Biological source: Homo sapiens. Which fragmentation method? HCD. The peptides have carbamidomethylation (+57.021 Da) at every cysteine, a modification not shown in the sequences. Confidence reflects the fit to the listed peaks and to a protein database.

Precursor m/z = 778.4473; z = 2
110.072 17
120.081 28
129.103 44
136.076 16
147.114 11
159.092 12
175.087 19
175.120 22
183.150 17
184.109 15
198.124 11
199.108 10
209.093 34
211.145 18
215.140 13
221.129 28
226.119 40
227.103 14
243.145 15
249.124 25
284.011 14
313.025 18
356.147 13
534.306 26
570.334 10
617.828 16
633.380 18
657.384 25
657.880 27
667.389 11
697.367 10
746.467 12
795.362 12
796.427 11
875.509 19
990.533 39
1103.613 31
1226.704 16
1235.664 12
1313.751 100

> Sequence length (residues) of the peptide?
13 amino acid residues.

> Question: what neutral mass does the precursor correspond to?
Using (m/z − 1.00728) × 2, the mass is 1554.880 Da.

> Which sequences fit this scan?
NKPLLDEIVPVYR (confidence 99%)

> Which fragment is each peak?
  136.076 imm. Y
  175.120 y1+
  183.150 int(PL-CO)
  211.145 int(PL)
  226.119 b2-NH3+
  243.145 b2+
  534.306 y4+
  633.380 y5+
  657.384 y11++
  657.880 y11++ 13C
  746.467 y6+
  875.509 y7+
  990.533 y8+
  1103.613 y9+
  1313.751 y11+

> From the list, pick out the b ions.
b2.

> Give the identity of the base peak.
The peak at m/z 1313.751 is assigned to y11+, which represents the last 11 residues (PLLDEIVPVYR), charge 1+.